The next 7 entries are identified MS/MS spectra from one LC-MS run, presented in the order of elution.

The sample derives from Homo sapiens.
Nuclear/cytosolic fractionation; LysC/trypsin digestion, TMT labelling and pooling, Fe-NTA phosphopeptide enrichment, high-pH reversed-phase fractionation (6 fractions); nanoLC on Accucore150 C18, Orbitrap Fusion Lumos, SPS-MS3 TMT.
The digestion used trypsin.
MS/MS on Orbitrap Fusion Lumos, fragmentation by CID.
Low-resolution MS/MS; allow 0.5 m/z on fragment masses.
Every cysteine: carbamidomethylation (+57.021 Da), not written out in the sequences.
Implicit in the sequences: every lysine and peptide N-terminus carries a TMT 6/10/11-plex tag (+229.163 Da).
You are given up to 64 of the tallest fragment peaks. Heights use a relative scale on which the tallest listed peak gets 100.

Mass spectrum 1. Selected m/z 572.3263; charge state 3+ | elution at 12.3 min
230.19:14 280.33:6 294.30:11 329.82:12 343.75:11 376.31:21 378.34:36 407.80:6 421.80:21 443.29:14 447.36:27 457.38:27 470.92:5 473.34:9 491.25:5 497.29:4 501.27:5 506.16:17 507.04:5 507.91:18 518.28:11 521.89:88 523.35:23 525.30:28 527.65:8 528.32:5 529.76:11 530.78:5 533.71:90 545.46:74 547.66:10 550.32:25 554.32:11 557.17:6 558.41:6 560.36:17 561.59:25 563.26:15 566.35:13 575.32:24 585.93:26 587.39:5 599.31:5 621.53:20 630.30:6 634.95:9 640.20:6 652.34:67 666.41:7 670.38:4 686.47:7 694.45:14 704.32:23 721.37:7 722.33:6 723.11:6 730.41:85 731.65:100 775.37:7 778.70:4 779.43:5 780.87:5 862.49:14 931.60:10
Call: KVS[Phospho]SAEGAAK
Est. probability: 0.90
Not ruled out: KVSS[Phospho]AEGAAK 0.10
Peak assignments, taking the likeliest candidate:
230.19 14 unassigned
280.33 6 unassigned
294.30 11 b1^2
329.82 12 unassigned
343.75 11 b2^2 or y5-H2O^2
376.31 21 y1
378.34 36 b3-H3PO4^2
407.80 6 unassigned
421.80 21 b4-H3PO4^2
443.29 14 unassigned
447.36 27 y2
457.38 27 b5-H3PO4^2
470.92 5 b4^2
473.34 9 unassigned
491.25 5 unassigned
497.29 4 unassigned
501.27 5 y3-NH3
506.16 17 b5^2 or y8-H2O^2
507.04 5 unassigned
507.91 18 unassigned
518.28 11 y3
521.89 88 b6-H3PO4^2
523.35 23 unassigned
525.30 28 unassigned
527.65 8 unassigned
528.32 5 unassigned
529.76 11 unassigned
530.78 5 unassigned
533.71 90 unassigned
545.46 74 unassigned
547.66 10 unassigned
550.32 25 b7-H3PO4^2
554.32 11 unassigned
557.17 6 unassigned
558.41 6 y4-NH3
560.36 17 unassigned
561.59 25 unassigned
563.26 15 unassigned
566.35 13 precursor-H2O^3
575.32 24 y4
585.93 26 b8-H3PO4^2
587.39 5 b1
599.31 5 b7^2
621.53 20 b9-H3PO4^2
630.30 6 unassigned
634.95 9 b8^2
640.20 6 unassigned
652.34 67 unassigned
666.41 7 unassigned
670.38 4 b9^2
686.47 7 b2
694.45 14 unassigned
704.32 23 y5
721.37 7 unassigned
722.33 6 unassigned
723.11 6 unassigned
730.41 85 unassigned
731.65 100 unassigned
775.37 7 y6
778.70 4 unassigned
779.43 5 unassigned
780.87 5 unassigned
862.49 14 y7
931.60 10 unassigned

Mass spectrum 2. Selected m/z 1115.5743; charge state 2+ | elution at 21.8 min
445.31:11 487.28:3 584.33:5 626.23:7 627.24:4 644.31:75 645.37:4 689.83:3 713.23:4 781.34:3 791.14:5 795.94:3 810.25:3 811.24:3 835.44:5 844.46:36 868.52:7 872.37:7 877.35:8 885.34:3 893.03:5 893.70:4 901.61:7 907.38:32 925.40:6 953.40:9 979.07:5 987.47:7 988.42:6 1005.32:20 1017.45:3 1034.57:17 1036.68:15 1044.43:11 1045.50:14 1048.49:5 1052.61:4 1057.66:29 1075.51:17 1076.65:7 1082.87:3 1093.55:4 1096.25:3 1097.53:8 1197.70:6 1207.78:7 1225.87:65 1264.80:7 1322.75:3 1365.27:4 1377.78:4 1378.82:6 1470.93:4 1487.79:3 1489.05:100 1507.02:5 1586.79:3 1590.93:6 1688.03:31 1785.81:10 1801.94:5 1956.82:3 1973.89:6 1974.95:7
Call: TNPPTQKPPS[Phospho]PPMSGR
Est. probability: 0.95
Peak assignments:
445.31 11 b2
487.28 3 unassigned
584.33 5 unassigned
626.23 7 y6-H2O
627.24 4 unassigned
644.31 75 y6
645.37 4 y6+i
689.83 3 unassigned
713.23 4 y7-H3PO4
781.34 3 unassigned
791.14 5 unassigned
795.94 3 y13-H3PO4^2
810.25 3 y8-H3PO4
811.24 3 unassigned
835.44 5 unassigned
844.46 36 y14-H3PO4^2
868.52 7 b6
872.37 7 unassigned
877.35 8 unassigned
885.34 3 unassigned
893.03 5 unassigned
893.70 4 y14^2
901.61 7 y15-H3PO4^2
907.38 32 y9-H3PO4 or b13-H3PO4^2
925.40 6 unassigned
953.40 9 unassigned
979.07 5 unassigned
987.47 7 y9-H2O
988.42 6 unassigned
1005.32 20 y9
1017.45 3 unassigned
1034.57 17 unassigned
1036.68 15 unassigned
1044.43 11 unassigned
1045.50 14 unassigned
1048.49 5 unassigned
1052.61 4 unassigned
1057.66 29 unassigned
1075.51 17 unassigned
1076.65 7 unassigned
1082.87 3 unassigned
1093.55 4 unassigned
1096.25 3 unassigned
1097.53 8 unassigned
1197.70 6 a7
1207.78 7 b7-H2O
1225.87 65 b7
1264.80 7 y10-H3PO4
1322.75 3 b8
1365.27 4 unassigned
1377.78 4 unassigned
1378.82 6 unassigned
1470.93 4 unassigned
1487.79 3 unassigned
1489.05 100 b10-H3PO4
1507.02 5 unassigned
1586.79 3 b10
1590.93 6 y13-H3PO4
1688.03 31 y14-H3PO4
1785.81 10 y14
1801.94 5 y15-H3PO4
1956.82 3 unassigned
1973.89 6 unassigned
1974.95 7 unassigned

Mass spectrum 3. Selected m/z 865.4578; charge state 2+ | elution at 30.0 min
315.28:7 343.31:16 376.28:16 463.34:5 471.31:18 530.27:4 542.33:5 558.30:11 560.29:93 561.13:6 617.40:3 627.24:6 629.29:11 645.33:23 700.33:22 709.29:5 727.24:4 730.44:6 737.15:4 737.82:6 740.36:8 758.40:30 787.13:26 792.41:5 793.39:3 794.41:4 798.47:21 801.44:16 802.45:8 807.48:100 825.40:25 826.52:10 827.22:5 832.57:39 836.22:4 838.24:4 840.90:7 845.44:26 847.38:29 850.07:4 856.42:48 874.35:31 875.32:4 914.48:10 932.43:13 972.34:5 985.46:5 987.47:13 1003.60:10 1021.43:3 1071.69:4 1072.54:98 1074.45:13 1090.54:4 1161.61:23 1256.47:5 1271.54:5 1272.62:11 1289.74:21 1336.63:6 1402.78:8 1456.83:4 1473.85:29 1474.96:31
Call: IQSSLSSAS[Phospho]PSK
Est. probability: 0.98
Peak assignments:
315.28 7 a1
343.31 16 b1
376.28 16 y1
463.34 5 y2
471.31 18 b2
530.27 4 a3
542.33 5 y3-H2O
558.30 11 b3
560.29 93 y3
561.13 6 y3+i
617.40 3 a4
627.24 6 b4-H2O
629.29 11 y4-H3PO4
645.33 23 b4
700.33 22 y5-H3PO4
709.29 5 y4-H2O
727.24 4 y4
730.44 6 a5
737.15 4 unassigned
737.82 6 unassigned
740.36 8 b5-H2O
758.40 30 b5
787.13 26 unassigned
792.41 5 unassigned
793.39 3 unassigned
794.41 4 unassigned
798.47 21 y5
801.44 16 unassigned
802.45 8 unassigned
807.48 100 unassigned
825.40 25 unassigned
826.52 10 unassigned
827.22 5 unassigned
832.57 39 unassigned
836.22 4 unassigned
838.24 4 unassigned
840.90 7 unassigned
845.44 26 b6
847.38 29 unassigned
850.07 4 unassigned
856.42 48 precursor-H2O^2
874.35 31 y7-H3PO4
875.32 4 y7-H3PO4+i
914.48 10 b7-H2O
932.43 13 b7
972.34 5 y7
985.46 5 b8-H2O
987.47 13 y8-H3PO4
1003.60 10 b8
1021.43 3 unassigned
1071.69 4 unassigned
1072.54 98 b9-H3PO4
1074.45 13 y9-H3PO4
1090.54 4 unassigned
1161.61 23 y10-H3PO4
1256.47 5 unassigned
1271.54 5 unassigned
1272.62 11 unassigned
1289.74 21 y11-H3PO4
1336.63 6 b11-H2O
1402.78 8 unassigned
1456.83 4 unassigned
1473.85 29 unassigned
1474.96 31 unassigned

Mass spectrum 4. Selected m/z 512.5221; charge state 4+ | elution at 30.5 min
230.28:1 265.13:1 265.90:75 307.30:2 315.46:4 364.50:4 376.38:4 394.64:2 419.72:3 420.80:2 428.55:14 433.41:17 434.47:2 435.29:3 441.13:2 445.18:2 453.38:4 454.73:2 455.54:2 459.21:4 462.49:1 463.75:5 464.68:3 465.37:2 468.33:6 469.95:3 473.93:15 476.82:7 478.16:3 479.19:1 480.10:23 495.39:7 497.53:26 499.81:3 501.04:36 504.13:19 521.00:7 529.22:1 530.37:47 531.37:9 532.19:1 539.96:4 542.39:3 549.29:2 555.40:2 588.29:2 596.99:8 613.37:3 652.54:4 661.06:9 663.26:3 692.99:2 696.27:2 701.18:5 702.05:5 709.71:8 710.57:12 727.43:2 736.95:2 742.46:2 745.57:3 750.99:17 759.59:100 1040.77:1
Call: VVNANQNAS[Phospho]PNVPGK
Est. probability: 0.99
Peak assignments:
230.28 1 unassigned
265.13 1 unassigned
265.90 75 y3^2
307.30 2 unassigned
315.46 4 y4^2
364.50 4 unassigned
376.38 4 y1
394.64 2 unassigned
419.72 3 unassigned
420.80 2 unassigned
428.55 14 b2 or b6^2
433.41 17 y2
434.47 2 y2+i
435.29 3 unassigned
441.13 2 unassigned
445.18 2 unassigned
453.38 4 unassigned
454.73 2 unassigned
455.54 2 unassigned
459.21 4 unassigned
462.49 1 unassigned
463.75 5 unassigned
464.68 3 unassigned
465.37 2 unassigned
468.33 6 unassigned
469.95 3 unassigned
473.93 15 unassigned
476.82 7 unassigned
478.16 3 unassigned
479.19 1 unassigned
480.10 23 unassigned
495.39 7 unassigned
497.53 26 unassigned
499.81 3 unassigned
501.04 36 unassigned
504.13 19 y7^2
521.00 7 b8^2
529.22 1 unassigned
530.37 47 y3
531.37 9 y3+i
532.19 1 unassigned
539.96 4 y8^2
542.39 3 b3
549.29 2 unassigned
555.40 2 unassigned
588.29 2 unassigned
596.99 8 y9^2
613.37 3 b4
652.54 4 unassigned
661.06 9 y10^2 or b11-H3PO4^2
663.26 3 unassigned
692.99 2 unassigned
696.27 2 unassigned
701.18 5 unassigned
702.05 5 unassigned
709.71 8 unassigned
710.57 12 b12-H3PO4^2 or b5-NH3
727.43 2 b5
736.95 2 unassigned
742.46 2 unassigned
745.57 3 unassigned
750.99 17 unassigned
759.59 100 b12^2
1040.77 1 unassigned

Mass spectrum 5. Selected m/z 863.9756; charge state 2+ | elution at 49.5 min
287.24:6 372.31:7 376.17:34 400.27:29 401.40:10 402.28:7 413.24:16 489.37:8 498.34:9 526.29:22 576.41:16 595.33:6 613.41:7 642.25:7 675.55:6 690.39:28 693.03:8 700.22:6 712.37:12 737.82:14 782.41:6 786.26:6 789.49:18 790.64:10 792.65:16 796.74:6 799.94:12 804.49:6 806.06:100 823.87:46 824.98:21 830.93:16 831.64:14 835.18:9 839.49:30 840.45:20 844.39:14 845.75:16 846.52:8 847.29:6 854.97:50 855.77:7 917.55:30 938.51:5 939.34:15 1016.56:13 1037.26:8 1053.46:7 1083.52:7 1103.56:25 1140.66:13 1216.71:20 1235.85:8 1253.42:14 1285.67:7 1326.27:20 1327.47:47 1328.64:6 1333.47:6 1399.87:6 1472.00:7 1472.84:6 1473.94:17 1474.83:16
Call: GGS[Phospho]ISVQVNSIK
Est. probability: 0.99
Peak assignments:
287.24 6 b1
372.31 7 unassigned
376.17 34 y1
400.27 29 unassigned
401.40 10 unassigned
402.28 7 unassigned
413.24 16 b3-H3PO4
489.37 8 y2
498.34 9 unassigned
526.29 22 b4-H3PO4
576.41 16 y3
595.33 6 unassigned
613.41 7 b5-H3PO4
642.25 7 unassigned
675.55 6 unassigned
690.39 28 y4
693.03 8 unassigned
700.22 6 unassigned
712.37 12 b6-H3PO4
737.82 14 unassigned
782.41 6 a6
786.26 6 unassigned
789.49 18 y5
790.64 10 y5+i
792.65 16 unassigned
796.74 6 unassigned
799.94 12 unassigned
804.49 6 unassigned
806.06 100 unassigned
823.87 46 unassigned
824.98 21 unassigned
830.93 16 unassigned
831.64 14 unassigned
835.18 9 unassigned
839.49 30 unassigned
840.45 20 unassigned
844.39 14 unassigned
845.75 16 unassigned
846.52 8 unassigned
847.29 6 unassigned
854.97 50 precursor-H2O^2
855.77 7 unassigned
917.55 30 y6
938.51 5 b7
939.34 15 unassigned
1016.56 13 y7
1037.26 8 unassigned
1053.46 7 b9-H3PO4
1083.52 7 unassigned
1103.56 25 y8
1140.66 13 b10-H3PO4
1216.71 20 y9
1235.85 8 unassigned
1253.42 14 unassigned
1285.67 7 y10-H3PO4
1326.27 20 unassigned
1327.47 47 unassigned
1328.64 6 unassigned
1333.47 6 unassigned
1399.87 6 unassigned
1472.00 7 unassigned
1472.84 6 unassigned
1473.94 17 unassigned
1474.83 16 unassigned

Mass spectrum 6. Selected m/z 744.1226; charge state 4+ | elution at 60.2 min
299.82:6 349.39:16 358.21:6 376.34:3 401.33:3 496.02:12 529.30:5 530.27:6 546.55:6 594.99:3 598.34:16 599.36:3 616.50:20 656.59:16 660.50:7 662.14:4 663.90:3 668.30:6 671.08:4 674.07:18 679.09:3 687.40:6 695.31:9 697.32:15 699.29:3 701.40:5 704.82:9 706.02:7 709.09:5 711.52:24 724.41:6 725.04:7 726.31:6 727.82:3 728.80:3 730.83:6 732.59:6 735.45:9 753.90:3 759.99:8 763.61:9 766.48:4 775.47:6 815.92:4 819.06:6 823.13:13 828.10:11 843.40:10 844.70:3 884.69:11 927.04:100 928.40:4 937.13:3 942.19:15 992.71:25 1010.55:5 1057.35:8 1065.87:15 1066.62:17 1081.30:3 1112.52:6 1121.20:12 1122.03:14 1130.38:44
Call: GGGQSVQFTDIETLKQES[Phospho]PNGSR
Est. probability: 0.95
Peak assignments:
299.82 6 unassigned
349.39 16 y6^2
358.21 6 unassigned
376.34 3 unassigned
401.33 3 b3
496.02 12 b8^2
529.30 5 b4
530.27 6 y5
546.55 6 unassigned
594.99 3 unassigned
598.34 16 b5-H2O
599.36 3 unassigned
616.50 20 b5
656.59 16 unassigned
660.50 7 b11^2
662.14 4 unassigned
663.90 3 y10-H3PO4^2
668.30 6 unassigned
671.08 4 unassigned
674.07 18 unassigned
679.09 3 unassigned
687.40 6 unassigned
695.31 9 unassigned
697.32 15 y6
699.29 3 unassigned
701.40 5 unassigned
704.82 9 unassigned
706.02 7 unassigned
709.09 5 unassigned
711.52 24 unassigned
724.41 6 unassigned
725.04 7 b12^2
726.31 6 unassigned
727.82 3 unassigned
728.80 3 unassigned
730.83 6 unassigned
732.59 6 unassigned
735.45 9 unassigned
753.90 3 unassigned
759.99 8 unassigned
763.61 9 y11^2
766.48 4 unassigned
775.47 6 b13^2
815.92 4 unassigned
819.06 6 unassigned
823.13 13 b14-H2O^2
828.10 11 y12^2
843.40 10 b7
844.70 3 unassigned
884.69 11 y13^2
927.04 100 unassigned
928.40 4 unassigned
937.13 3 unassigned
942.19 15 y14^2
992.71 25 y15^2
1010.55 5 unassigned
1057.35 8 unassigned
1065.87 15 b16-H2O^2 or y16^2
1066.62 17 unassigned
1081.30 3 y17-H3PO4^2
1112.52 6 unassigned
1121.20 12 y17-H2O^2
1122.03 14 unassigned
1130.38 44 y17^2

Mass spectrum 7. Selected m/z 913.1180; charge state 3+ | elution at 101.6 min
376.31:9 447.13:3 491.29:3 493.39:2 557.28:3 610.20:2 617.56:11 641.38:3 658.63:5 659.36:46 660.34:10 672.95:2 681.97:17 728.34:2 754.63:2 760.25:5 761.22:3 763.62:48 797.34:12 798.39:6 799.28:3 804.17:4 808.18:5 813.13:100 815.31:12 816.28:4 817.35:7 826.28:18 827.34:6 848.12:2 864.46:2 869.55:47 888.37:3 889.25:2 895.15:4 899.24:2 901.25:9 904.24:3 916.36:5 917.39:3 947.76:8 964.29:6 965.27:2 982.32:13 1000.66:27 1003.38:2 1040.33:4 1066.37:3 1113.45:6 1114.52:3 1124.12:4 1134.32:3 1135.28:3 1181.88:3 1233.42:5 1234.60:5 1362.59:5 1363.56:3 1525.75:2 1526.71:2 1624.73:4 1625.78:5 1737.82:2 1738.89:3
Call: SESGGLGVSMVEYVLSSS[Phospho]PADK
Est. probability: 0.95
Peak assignments:
376.31 9 y1
447.13 3 unassigned
491.29 3 y2
493.39 2 unassigned
557.28 3 y8^2
610.20 2 unassigned
617.56 11 b11^2
641.38 3 y4-H2O
658.63 5 unassigned
659.36 46 y4
660.34 10 y4+i
672.95 2 b12-H2O^2
681.97 17 b12^2
728.34 2 y5-H3PO4
754.63 2 unassigned
760.25 5 b6
761.22 3 b6+i
763.62 48 b13^2
797.34 12 unassigned
798.39 6 unassigned
799.28 3 unassigned
804.17 4 unassigned
808.18 5 unassigned
813.13 100 b14^2
815.31 12 y6-H3PO4
816.28 4 y6-H3PO4+i
817.35 7 b7
826.28 18 y5
827.34 6 y5+i
848.12 2 unassigned
864.46 2 unassigned
869.55 47 b15^2
888.37 3 unassigned
889.25 2 unassigned
895.15 4 unassigned
899.24 2 unassigned
901.25 9 unassigned
904.24 3 unassigned
916.36 5 b8
917.39 3 b8+i
947.76 8 unassigned
964.29 6 unassigned
965.27 2 unassigned
982.32 13 y7-H2O
1000.66 27 unassigned
1003.38 2 b9
1040.33 4 unassigned
1066.37 3 unassigned
1113.45 6 y8
1114.52 3 unassigned
1124.12 4 b20^2
1134.32 3 unassigned
1135.28 3 unassigned
1181.88 3 unassigned
1233.42 5 b11
1234.60 5 b11+i
1362.59 5 b12
1363.56 3 b12+i
1525.75 2 b13
1526.71 2 b13+i
1624.73 4 b14
1625.78 5 b14+i
1737.82 2 b15
1738.89 3 unassigned